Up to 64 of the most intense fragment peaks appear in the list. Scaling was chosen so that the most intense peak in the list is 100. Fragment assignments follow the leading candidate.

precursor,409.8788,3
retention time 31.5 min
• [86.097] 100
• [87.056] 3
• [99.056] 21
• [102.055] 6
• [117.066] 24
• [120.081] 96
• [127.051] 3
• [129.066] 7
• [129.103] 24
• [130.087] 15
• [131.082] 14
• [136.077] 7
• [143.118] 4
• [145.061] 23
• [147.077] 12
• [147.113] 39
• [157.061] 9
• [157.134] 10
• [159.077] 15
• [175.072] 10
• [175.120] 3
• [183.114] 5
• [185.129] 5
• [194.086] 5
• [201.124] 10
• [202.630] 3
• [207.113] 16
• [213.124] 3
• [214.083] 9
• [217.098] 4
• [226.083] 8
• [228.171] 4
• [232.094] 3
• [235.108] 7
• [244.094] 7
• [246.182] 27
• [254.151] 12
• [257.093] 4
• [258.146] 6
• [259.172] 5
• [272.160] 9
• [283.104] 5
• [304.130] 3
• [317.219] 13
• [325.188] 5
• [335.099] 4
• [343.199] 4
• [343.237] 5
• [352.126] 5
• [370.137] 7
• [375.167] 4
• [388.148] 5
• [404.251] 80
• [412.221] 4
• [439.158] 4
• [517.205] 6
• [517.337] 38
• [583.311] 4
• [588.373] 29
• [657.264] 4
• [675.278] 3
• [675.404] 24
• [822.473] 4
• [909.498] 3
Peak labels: 86.097 is Imm-L/I | 117.066 is a2 | 120.081 is Imm-F | 127.051 is b2-H2O | 129.103 is y1-H2O | 130.087 is y1-NH3 | 131.082 is internal SA-CO | 145.061 is b2 | 147.077 is internal SS-CO | 147.113 is y1 | 157.061 is internal SS-H2O | 157.134 is internal AI-CO | 159.077 is internal SA | 175.072 is internal SS | 183.114 is internal IS-H2O | 185.129 is internal AI | 201.124 is internal IS | 202.630 is y4 2+ | 207.113 is internal SF-CO | 214.083 is b3-H2O | 217.098 is internal SF-H2O | 228.171 is y2-H2O | 232.094 is b3 | 235.108 is internal SF | 246.182 is y2 | 254.151 is internal SAI-H2O | 258.146 is internal SAV | 259.172 is y5 2+ | 272.160 is internal SAI | 317.219 is y3 | 343.199 is internal AISA | 388.148 is b5-H2O | 404.251 is y4 | 517.337 is y5 | 588.373 is y6 | 675.404 is y7 | 822.473 is y8 | 909.498 is y9
Top hit: GSSSSFSAISAVK
Assignment confidence: secure, 99%
Mods: none
Formula: C52H86N14O20
Theoretical neutral mass: 1226.6143 Da
Precursor error: +0.2 ppm
Protein match: Pathogenesis-related protein 1 (At1g50060, Q9LPM7)
Protein positions: 83-95
Measured neutral mass: 1226.615 Da
Order not shown by the fragments: G1-S2

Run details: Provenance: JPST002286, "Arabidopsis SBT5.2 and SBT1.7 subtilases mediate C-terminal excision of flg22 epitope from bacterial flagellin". Sample conditions: organism: Arabidopsis thaliana; strain: Columbia; material: submerged culture medium; genotype: wild type; medium: B5 liquid medium with 1% sucrose; extract: Lys-C/trypsin digest. Protease for the digest: trypsin. Fragmentation was carried out by HCD, with Q Exactive as the instrument.